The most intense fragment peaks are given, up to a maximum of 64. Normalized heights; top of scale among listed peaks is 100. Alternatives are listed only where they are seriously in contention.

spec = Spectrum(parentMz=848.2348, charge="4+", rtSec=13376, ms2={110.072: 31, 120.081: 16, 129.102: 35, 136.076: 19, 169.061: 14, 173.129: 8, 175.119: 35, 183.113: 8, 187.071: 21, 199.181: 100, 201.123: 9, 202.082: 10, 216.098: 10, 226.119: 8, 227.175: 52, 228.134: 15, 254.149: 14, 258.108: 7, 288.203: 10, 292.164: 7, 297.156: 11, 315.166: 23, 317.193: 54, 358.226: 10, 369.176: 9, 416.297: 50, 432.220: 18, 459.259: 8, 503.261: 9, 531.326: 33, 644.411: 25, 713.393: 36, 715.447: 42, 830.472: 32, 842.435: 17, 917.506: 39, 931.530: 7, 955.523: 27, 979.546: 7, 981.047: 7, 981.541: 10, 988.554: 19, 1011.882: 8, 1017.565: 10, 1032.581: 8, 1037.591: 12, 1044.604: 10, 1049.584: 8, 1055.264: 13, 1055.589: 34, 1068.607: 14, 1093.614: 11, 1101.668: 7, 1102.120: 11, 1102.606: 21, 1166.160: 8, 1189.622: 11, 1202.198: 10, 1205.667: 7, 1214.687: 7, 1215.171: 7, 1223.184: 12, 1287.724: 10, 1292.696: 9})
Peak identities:
  120.081 imm(F)
  136.076 imm(Y)
  173.129 int SL-CO
  175.119 y1
  183.113 int SL-H2O
  187.071 int DA
  199.181 a2
  201.123 int SL
  202.082 int NS
  227.175 b2
  228.134 int IN
  288.203 y2
  292.164 int YK
  297.156 int INS-H2O
  315.166 int INS
  358.226 y6²⁺
  416.297 y3
  459.259 y8²⁺
  531.326 y4
  644.411 y5
  715.447 y6
  830.472 y7
  917.506 y8
  979.546 y25³⁺
  981.047 y17²⁺
  981.541 y17²⁺ isotope
  988.554 y9
  1017.565 y26³⁺
  1037.591 y18²⁺
  1044.604 b17²⁺
  1055.264 y27³⁺
  1055.589 y27³⁺ isotope
  1093.614 y19-NH3²⁺
  1102.120 y19²⁺
  1102.606 y10
  1166.160 y20²⁺
  1189.622 y11
  1214.687 y21-NH3²⁺
  1223.184 y21²⁺
Suggested sequence: LIINSLYKNKEIFLRELISNASDALDKIR
Confidence: very high
Molecular formula: C153H257N41O45
Species: Homo sapiens
Residues whose order the peaks leave open: S5-K8, F13-L17

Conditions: This one is from Homo sapiens. Conditions of this sample: material: primary fibroblasts; treatment: interleukin 1-beta; extract: cytoplasmic fraction; method: Q Exactive, data-dependent, label-free. Protease: trypsin. Fragmentation method: HCD.